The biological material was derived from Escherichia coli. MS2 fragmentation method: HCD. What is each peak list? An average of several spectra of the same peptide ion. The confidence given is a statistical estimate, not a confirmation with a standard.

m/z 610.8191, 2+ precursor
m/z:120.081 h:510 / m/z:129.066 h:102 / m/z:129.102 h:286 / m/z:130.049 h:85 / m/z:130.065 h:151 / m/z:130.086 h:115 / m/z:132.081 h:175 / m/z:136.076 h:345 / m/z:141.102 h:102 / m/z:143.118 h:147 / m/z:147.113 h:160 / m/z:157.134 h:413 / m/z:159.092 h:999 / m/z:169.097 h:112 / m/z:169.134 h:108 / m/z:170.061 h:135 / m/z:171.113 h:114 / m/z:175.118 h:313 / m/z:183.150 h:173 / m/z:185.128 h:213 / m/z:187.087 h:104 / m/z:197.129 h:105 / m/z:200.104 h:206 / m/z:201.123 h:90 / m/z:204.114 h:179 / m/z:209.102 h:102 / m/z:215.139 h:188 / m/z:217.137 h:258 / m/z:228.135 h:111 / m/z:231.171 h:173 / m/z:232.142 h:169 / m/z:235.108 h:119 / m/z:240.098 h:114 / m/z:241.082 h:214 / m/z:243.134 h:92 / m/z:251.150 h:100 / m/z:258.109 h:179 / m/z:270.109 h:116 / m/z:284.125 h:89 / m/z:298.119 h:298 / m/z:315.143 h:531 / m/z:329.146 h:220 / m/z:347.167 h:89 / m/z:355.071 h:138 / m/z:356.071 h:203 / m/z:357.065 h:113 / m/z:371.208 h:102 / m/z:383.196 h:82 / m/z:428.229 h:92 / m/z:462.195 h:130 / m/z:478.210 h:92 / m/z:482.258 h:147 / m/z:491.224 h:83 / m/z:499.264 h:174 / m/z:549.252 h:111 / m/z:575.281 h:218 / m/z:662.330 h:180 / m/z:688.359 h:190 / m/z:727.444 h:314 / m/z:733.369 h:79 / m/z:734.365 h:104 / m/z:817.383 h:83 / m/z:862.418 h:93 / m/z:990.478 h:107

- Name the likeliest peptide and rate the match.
  ALWQYAQEIV [near certain, 99%]

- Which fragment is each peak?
  231.171 y2, 185.128 b2, 371.208 b3, 499.264 b4, 662.330 b5, 733.369 b6, 990.478 b8, 157.134 a2, 329.146 int(AQE), 428.229 int(LWQ), 478.210 int(WQY), 491.224 int(QYAQ), 549.252 int(WQYA), 136.076 immonium Y, 159.092 immonium W

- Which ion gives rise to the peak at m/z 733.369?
  It is b6 at m/z 733.369: the first 6 residues (ALWQYA), charge 1+.

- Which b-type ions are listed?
  b2, b3, b4, b5, b6 and b8.

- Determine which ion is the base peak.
  Peak at m/z 159.092, assigned immonium W: the immonium ion of tryptophan.

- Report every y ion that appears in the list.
  y2.